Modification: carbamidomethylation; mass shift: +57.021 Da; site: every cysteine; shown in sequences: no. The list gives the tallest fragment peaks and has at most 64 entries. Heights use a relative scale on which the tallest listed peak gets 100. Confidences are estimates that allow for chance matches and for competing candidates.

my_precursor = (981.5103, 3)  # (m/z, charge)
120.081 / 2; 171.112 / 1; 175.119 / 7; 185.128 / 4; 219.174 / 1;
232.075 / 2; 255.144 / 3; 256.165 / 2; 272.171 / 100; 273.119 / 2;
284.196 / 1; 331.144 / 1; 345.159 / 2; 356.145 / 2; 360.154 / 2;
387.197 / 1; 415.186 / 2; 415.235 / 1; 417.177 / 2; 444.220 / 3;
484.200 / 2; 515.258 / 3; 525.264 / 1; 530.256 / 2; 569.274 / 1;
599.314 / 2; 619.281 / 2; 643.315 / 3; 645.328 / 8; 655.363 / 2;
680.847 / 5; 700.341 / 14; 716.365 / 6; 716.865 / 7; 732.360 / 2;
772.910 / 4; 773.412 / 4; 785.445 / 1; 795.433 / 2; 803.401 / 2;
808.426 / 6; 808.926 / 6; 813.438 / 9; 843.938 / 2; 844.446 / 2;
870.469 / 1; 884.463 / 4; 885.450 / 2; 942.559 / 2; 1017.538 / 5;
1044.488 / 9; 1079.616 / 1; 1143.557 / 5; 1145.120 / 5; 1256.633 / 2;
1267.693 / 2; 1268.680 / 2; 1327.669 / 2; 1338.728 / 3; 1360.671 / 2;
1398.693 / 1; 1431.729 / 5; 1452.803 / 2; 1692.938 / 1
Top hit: LGPFDGLLGFSQGAALAALVCALGQAGDPR
Confidence in the match: 99%
PTMs: only the fixed ones
Molecular formula: C131H208N36O39S
Monoisotopic mass: 2941.5120 Da
Mass error: -1.0 ppm
Matched intensity: 70%
Bond coverage: 21 of 29
Organism: Homo sapiens
Measured neutral mass: 2941.509 Da
Residues the ladder does not order: L1-G2, P3-F4, G6-L8, S11-A14, A22-L23
Fragment ions: y2 (272.17), y7 (700.34), b8 (813.44), y10 (1044.49), y1 (175.12), b15 (1431.73), b10 (1017.54), y11 (1143.56), internal AL (185.13), y9 (884.46), y2-NH3 (255.14), y5 (515.26), y6 (643.32), y4 (444.22), b5 (530.26), imm(F) (120.08), internal AAL (256.17), internal CA (232.08), internal CAL (345.16), y12 (1256.63), internal GPFD (417.18), internal PFD (360.15), y13 (1327.67), b8-H2O (795.43), internal SQG (273.12), b14 (1360.67), y3 (387.20), internal VCA (331.14), internal GLL (284.20), y14 (1398.69), b6-H2O (569.27), b9 (870.47), b2 (171.11), b4 (415.24)

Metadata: This sample is of Homo sapiens origin. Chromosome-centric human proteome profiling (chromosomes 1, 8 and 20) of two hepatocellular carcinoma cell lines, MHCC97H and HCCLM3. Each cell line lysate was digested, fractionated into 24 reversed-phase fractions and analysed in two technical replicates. Sample conditions: run type: fraction series; strain: MHCC97H; material: cells; health: hepatocellular carcinoma; method: Q Exactive, data-dependent LC-MS/MS. Precursors were fragmented using HCD.